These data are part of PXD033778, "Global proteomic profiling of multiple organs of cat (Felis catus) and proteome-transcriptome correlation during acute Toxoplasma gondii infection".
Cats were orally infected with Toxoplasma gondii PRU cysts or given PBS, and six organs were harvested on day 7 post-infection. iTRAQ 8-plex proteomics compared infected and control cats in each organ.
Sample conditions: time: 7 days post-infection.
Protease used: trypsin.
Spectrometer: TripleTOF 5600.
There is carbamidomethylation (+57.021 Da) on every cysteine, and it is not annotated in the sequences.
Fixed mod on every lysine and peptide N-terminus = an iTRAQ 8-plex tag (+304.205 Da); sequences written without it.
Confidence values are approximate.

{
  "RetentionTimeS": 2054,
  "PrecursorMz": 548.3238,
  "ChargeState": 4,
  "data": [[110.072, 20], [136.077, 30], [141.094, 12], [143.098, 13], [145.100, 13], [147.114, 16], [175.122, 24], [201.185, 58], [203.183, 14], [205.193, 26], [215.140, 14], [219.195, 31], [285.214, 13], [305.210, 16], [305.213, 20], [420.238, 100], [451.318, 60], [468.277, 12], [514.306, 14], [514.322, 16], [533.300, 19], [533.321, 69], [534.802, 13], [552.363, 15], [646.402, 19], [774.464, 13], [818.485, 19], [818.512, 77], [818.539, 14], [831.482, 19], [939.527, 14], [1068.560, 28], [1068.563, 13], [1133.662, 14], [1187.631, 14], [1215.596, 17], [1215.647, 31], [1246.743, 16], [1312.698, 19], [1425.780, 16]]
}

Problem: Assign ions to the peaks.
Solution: 175.122 y1+; 818.512 y4+; 1133.662 y7+; 1246.743 y8+; 420.238 b1+; 533.321 b2+; 646.402 b3+; 774.464 b4+; 831.482 b5+; 305.210 tag ion

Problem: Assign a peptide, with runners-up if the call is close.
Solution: DLIQGLLTVDPNKR (0.90)